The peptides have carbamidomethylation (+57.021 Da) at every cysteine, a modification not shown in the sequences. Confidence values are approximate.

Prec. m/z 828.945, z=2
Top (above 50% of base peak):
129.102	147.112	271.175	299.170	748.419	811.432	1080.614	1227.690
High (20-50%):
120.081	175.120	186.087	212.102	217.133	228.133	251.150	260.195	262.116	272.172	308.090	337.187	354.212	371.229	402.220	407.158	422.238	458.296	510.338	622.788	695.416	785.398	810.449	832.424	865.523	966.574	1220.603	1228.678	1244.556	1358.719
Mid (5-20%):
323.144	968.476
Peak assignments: 147.112 is y1 +K; 260.195 is y2 +L; 510.338 is y4 +HI; 695.416 is y6 +GQ; 865.523 is y8 +GI; 966.574 is y9 +T; 1080.614 is y10 +N; 1227.690 is y11 +F; 1358.719 is y12 +M; 186.087 is b3 +AGG; 299.170 is b4 +L; 129.102 is y1-H2O; 271.175 is a4; 228.133 is int GGL; 323.144 is int GQH; 120.081 is imm(F)
Assignment: AGGLMFNTGIGQHILK
Est. probability: 99%
Modified residues: none | Elemental formula: C74H121N21O20S | Monoisotopic mass: 1655.8817 Da | Bond coverage: 10 of 15 | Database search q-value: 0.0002 | From protein: Dimethyladenosine transferase (Dimt1, Q9D0D4) | Protein positions: 25-40

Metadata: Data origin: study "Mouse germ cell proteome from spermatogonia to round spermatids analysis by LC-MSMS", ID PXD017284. Sample from Mus musculus. Sample details: material: male germ cells; fraction: fraction 5. Proteins were proteolysed with trypsin. MS instrument: Q Exactive HF | fragmentation: HCD.